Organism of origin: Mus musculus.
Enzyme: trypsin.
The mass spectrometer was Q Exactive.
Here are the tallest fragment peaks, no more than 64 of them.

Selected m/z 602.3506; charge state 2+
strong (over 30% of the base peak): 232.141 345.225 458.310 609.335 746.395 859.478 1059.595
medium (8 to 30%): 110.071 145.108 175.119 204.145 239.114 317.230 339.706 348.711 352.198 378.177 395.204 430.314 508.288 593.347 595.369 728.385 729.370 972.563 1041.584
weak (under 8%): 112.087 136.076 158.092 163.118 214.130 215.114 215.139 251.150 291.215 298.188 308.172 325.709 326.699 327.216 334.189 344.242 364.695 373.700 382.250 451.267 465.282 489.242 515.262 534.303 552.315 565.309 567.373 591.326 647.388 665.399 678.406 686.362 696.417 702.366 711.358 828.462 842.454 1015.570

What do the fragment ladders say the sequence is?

Given a precursor m/z of 602.3506 and a charge of 2+, the neutral mass equals 1202.687 Da.

y fragments, read from the C-terminus, starting with one water and one proton (19.018):
y1 175.119: +156.101 = R
y3 395.204: +220.085 = a gap consistent with G + Y
y4 508.288: +113.084 = L/I
y5 609.335: +101.047 = T
y6 746.395: +137.060 = H
y7 859.478: +113.083 = L/I
Remainder from the last y ion to MH+: 344.22 = a gap consistent with L/I + S, or T + V, after taking off the terminal +144.10

b series (read from the N-terminus; start 1.007, a proton):
b1 232.141: +231.134 = S with the terminal +144.10
b2 345.225: +113.084 = L/I
b3 458.310: +113.085 = L/I
b4 595.369: +137.059 = H
b5 696.417: +101.048 = T
b7 972.563: +276.146 = a gap consistent with L/I + Y
Subtract the last b ion from the whole peptide (MH+, less water): 213.12 = a gap consistent with G + R, or N + V

Joining the ladders at b 972.563 and y 395.204: 163.07 = Y
Joining the ladders at b 972.563 and y 175.119: 57.02 = G

The sequence assigned to this spectrum is (itraq4)-SLLHTLYGR, and its computed mass is 1202.689 Da. Note that the steps do not separate L from I.

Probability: 99%
Identified fragments: 110.07 is imm(H), 112.09 is imm(R-17), 136.08 is imm(Y), 145.11 is whole tag, 158.09 is y1-17, 175.12 is y1, 204.15 is a1, 214.13 is y2-18, 215.11 is y2-17, 215.14 is TL internal, 232.14 is b1, 239.11 is HT internal, 251.15 is LH internal, 298.19 is b4^2+, 317.23 is a2, 327.22 is b2-18, 334.19 is LHT-18 internal, 339.71 is b5-18^2+, 345.23 is b2, 348.71 is b5^2+, 352.20 is LHT internal, 364.70 is y6-18^2+, 373.70 is y6^2+, 378.18 is y3-17, 395.20 is y3, 430.31 is a3, 458.31 is b3, 465.28 is LLHT internal, 508.29 is y4, 515.26 is HTLY internal, 567.37 is a4, 591.33 is y5-18, 593.35 is prec-18^2+, 595.37 is b4, 609.34 is y5, 678.41 is b5-18, 696.42 is b5, 728.39 is y6-18, 729.37 is y6-17, 746.40 is y6, 842.45 is y7-17, 859.48 is y7, 972.56 is b7